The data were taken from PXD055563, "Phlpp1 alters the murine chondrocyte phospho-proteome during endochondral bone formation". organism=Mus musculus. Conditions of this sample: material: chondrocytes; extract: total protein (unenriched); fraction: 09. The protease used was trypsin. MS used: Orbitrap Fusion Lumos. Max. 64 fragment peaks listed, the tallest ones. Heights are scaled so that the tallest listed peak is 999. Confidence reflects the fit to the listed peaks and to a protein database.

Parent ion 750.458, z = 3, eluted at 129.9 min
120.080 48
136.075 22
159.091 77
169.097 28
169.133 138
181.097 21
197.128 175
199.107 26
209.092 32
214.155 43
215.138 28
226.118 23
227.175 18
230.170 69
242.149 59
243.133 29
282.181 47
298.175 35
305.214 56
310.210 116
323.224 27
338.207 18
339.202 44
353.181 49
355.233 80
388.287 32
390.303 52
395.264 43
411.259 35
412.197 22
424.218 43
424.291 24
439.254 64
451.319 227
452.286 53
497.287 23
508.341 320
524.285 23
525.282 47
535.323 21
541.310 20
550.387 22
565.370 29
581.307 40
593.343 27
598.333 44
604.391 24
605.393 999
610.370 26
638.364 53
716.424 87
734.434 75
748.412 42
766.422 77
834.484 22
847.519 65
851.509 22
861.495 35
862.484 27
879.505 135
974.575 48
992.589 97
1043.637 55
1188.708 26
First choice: QLLWGPALLITPVLEPGK(tmtpro) (99%)
Theoretical neutral mass: 2248.3520 Da | Matched intensity: 83% | Bonds covered: 13 of 17 | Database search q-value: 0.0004 | Taxon: Mus musculus | Precursor neutral mass: 2248.352 Da
Ion assignments:
159.091 Imm-W
169.097 internal PA
169.133 internal PV-CO
181.097 internal TP-H2O
197.128 internal PV
199.107 internal TP
214.155 a2
215.138 internal IT
226.118 internal GPA
227.175 internal LL
242.149 b2
243.133 internal LE
282.181 internal PAL
298.175 internal TPV
305.214 tag ion
310.210 internal PVL
338.207 b3-NH3
339.202 internal GPAL
355.233 b3
395.264 internal PALL
411.259 internal ITPV
412.197 internal WGPA
439.254 internal PVLE
451.319 y1
508.341 y2
524.285 b4-NH3
541.310 b4
581.307 b5-NH3
598.333 b5
605.393 y3
716.424 y4-H2O
734.434 y4
748.412 b7-H2O
766.422 b7
847.519 y5
851.509 a8
861.495 b8-H2O
862.484 b8-NH3
879.505 b8
974.575 b9-H2O
992.589 b9
1043.637 y7
1188.708 b11-H2O